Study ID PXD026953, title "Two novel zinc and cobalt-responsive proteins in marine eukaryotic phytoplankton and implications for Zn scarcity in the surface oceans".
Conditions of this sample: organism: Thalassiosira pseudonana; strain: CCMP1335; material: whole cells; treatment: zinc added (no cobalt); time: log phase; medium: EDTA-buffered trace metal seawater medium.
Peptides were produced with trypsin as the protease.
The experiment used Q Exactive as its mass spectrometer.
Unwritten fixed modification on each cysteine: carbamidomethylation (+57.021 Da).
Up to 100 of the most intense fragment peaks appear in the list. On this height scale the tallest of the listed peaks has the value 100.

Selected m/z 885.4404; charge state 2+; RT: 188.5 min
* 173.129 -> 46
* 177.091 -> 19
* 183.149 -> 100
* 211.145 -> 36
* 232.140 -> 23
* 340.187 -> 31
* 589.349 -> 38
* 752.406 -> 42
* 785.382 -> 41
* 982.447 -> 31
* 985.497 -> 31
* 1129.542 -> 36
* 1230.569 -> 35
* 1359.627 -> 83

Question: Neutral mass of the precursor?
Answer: Using (m/z − 1.00728) × 2, the mass is 1768.866 Da.

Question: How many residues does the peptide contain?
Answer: The peptide is 15 residues long.

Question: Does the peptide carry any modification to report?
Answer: None to report.

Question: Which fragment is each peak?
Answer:
232.14	y2 +GR
589.35	y5 +PFL
752.41	y6 +Y
982.45	y8 +DD
1129.54	y9 +F
1230.57	y10 +T
1359.63	y11 +E
785.38	y13++ +PL
173.13	a2
183.15	int PL-CO
211.15	int PL
340.19	int PLE

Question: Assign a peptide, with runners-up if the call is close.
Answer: TVPLETFDDYPFLGR
Confidence in the match: 99%
Alternative assignments: none